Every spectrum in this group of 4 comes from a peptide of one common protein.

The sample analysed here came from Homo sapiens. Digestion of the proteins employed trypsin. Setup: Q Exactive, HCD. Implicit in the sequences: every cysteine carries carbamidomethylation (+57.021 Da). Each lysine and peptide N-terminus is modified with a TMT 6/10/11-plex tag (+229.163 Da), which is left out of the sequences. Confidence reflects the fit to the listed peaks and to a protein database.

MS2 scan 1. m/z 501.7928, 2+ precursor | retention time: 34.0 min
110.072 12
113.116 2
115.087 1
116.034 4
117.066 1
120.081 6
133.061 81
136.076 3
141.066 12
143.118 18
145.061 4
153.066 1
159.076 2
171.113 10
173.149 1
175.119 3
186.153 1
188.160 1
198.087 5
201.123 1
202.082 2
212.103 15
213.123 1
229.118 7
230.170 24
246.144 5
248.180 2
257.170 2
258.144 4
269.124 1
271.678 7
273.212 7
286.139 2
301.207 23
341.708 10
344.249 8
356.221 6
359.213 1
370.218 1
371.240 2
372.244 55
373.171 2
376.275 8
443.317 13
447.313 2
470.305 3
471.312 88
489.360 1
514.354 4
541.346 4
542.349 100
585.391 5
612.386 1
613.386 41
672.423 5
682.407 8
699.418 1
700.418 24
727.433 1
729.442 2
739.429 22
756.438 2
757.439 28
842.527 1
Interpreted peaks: 133.061 is y(1) +N; 246.144 is y(2) +L; 301.207 is b(1) +A; 372.244 is b(2) +A; 471.312 is b(3) +V; 542.349 is b(4) +A; 613.386 is b(5) +A; 700.418 is b(6) +S; 757.439 is b(7) +G; 116.034 is y(1)-NH3; 229.118 is y(2)-NH3; 286.139 is y(3)-NH3; 373.171 is y(4)-NH3; 682.407 is b(6)-H2O; 739.429 is b(7)-H2O; 273.212 is a(1); 344.249 is a(2); 443.317 is a(3); 514.354 is a(4); 585.391 is a(5); 672.423 is a(6); 729.442 is a(7); 117.066 is internal SG-CO; 141.066 is internal AS-H2O; 143.118 is internal AV-CO; 145.061 is internal SG; 159.076 is internal AS; 171.113 is internal AV; 258.144 is internal SGL; 230.170 is intact tag
Hits:
1. AAVAASGLN (99%)

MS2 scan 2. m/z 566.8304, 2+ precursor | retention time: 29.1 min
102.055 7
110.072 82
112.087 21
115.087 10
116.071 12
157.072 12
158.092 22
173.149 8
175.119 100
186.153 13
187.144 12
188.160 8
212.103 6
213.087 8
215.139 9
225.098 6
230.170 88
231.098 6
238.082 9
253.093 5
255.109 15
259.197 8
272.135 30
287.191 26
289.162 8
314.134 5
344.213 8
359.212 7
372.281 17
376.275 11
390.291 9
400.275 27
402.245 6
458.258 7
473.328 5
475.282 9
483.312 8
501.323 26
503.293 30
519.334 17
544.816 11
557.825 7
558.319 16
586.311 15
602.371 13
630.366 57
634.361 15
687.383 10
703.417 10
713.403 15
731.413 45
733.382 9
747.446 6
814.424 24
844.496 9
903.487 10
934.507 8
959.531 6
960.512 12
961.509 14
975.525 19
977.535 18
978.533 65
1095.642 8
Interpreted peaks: 175.119 is y(1) +R; 289.162 is y(2) +N; 402.245 is y(3) +L; 503.293 is y(4) +T; 733.382 is y(6) +TE; 287.191 is b(1) +G; 400.275 is b(2) +L; 501.323 is b(3) +T; 630.366 is b(4) +E; 731.413 is b(5) +T; 844.496 is b(6) +L; 158.092 is y(1)-NH3; 272.135 is y(2)-NH3; 483.312 is b(3)-H2O; 713.403 is b(5)-H2O; 259.197 is a(1); 372.281 is a(2); 473.328 is a(3); 602.371 is a(4); 703.417 is a(5); 557.825 is p-H2O(2+); 558.319 is p-NH3(2+); 187.144 is internal LT-CO; 213.087 is internal TE-H2O; 215.139 is internal LT; 231.098 is internal TE; 102.055 is imm(E); 112.087 is imm(R-NH3); 230.170 is intact tag
Hits:
1. GLTETLNR (99%)

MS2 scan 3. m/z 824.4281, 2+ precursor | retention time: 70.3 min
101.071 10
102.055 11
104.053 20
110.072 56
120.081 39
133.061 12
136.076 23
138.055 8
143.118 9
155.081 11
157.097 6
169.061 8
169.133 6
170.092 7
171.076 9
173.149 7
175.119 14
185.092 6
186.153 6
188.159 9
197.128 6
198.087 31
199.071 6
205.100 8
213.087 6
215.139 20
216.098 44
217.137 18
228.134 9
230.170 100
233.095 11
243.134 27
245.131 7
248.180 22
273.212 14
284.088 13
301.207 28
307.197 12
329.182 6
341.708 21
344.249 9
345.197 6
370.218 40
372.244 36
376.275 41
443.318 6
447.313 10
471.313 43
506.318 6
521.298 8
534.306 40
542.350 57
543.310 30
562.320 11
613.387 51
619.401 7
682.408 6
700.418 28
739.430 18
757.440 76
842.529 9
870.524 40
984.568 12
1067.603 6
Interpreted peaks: 133.061 is y(1) +N; 301.207 is b(1) +A; 372.244 is b(2) +A; 471.313 is b(3) +V; 542.350 is b(4) +A; 613.387 is b(5) +A; 700.418 is b(6) +S; 757.440 is b(7) +G; 870.524 is b(8) +L; 984.568 is b(9) +N; 682.408 is b(6)-H2O; 739.430 is b(7)-H2O; 1067.603 is b(10)-H2O; 273.212 is a(1); 344.249 is a(2); 443.318 is a(3); 842.529 is a(8); 198.087 is internal ASG-H2O; 216.098 is internal ASG; 329.182 is internal LNT; 102.055 is imm(E); 104.053 is imm(M); 230.170 is intact tag
Hits:
1. AAVAASGLNTMLEGN (99%)

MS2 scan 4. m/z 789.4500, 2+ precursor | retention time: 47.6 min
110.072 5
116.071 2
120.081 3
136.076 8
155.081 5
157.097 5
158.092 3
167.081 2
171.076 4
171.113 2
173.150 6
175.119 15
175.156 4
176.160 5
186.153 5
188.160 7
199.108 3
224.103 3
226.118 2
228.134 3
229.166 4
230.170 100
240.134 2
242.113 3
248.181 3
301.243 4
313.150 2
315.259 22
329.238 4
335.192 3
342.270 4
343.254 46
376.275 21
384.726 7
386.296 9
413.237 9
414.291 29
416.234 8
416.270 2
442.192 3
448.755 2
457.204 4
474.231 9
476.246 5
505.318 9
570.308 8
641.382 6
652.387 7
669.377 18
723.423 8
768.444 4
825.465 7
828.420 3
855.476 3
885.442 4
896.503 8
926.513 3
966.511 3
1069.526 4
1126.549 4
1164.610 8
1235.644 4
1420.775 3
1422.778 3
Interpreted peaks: 376.275 is y(1) +K; 505.318 is y(2) +E; 652.387 is y(3) +F; 723.423 is y(4) +A; 966.511 is y(6) +NE; 1164.610 is y(8) +PT; 1235.644 is y(9) +A; 343.254 is b(1) +L; 414.291 is b(2) +A; 855.476 is b(6); 926.513 is b(7) +A; 315.259 is a(1); 386.296 is a(2); 313.150 is internal PTN; 442.192 is internal PTNE; 120.081 is imm(F); 230.170 is intact tag
Hits:
1. LAPTNEAFEK (99%)

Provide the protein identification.
Transforming growth factor-beta-induced protein ig-h3 (TGFBI, Q15582).

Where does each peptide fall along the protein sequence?
AAVAASGLN (258-266), AAVAASGLNTMLEGN (258-272), LAPTNEAFEK (278-287), GLTETLNR (526-533).

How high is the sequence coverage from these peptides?
Out of 683 residues, 33; that is 5%.